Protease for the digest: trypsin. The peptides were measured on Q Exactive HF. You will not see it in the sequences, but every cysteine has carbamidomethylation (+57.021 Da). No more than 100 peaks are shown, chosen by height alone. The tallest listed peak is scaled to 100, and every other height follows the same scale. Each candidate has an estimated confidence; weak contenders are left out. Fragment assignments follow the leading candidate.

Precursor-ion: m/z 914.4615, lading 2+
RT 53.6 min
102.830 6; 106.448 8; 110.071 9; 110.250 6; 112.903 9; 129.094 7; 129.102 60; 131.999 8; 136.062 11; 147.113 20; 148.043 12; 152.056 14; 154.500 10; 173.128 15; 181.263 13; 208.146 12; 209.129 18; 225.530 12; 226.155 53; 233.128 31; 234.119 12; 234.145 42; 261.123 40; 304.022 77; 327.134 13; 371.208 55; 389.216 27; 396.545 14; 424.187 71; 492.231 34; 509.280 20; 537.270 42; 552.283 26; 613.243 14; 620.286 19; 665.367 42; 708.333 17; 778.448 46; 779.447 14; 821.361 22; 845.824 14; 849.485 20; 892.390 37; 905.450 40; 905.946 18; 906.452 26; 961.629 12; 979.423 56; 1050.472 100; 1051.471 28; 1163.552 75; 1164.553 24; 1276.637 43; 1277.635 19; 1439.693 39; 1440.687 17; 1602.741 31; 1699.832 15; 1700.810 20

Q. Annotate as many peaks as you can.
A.
y1 147.113
y2 234.145
y4 492.231
y5 620.286
y7 821.361
y8 892.390
y9 979.423
y10 1050.472
y11 1163.552
y12 1276.637
y13 1439.693
y14 1602.741
y15 1699.832
b2 226.155
b3 389.216
b4 552.283
b5 665.367
b6 778.448
b7 849.485
y1-H2O 129.102
b2-H2O 208.146
b2-NH3 209.129
b3-H2O 371.208
precursor-H2O²⁺ 905.450
int(PY-CO) 233.128
int(PY) 261.123
int(YY) 327.134
int(PYY) 424.187
int(PYYI) 537.270
b6 M+1 779.447
precursor-H2O²⁺ M+1 905.946
precursor-H2O²⁺ M+2 906.452
y10 M+1 1051.471
y11 M+1 1164.553
y12 M+1 1277.635
y13 M+1 1440.687

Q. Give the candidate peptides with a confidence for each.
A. {"KPYYIIASANSQEESK": "99%"}

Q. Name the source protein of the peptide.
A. Potassium channel protein (HCBAA847_2112, A0AAI8QI08), residues 230 to 245.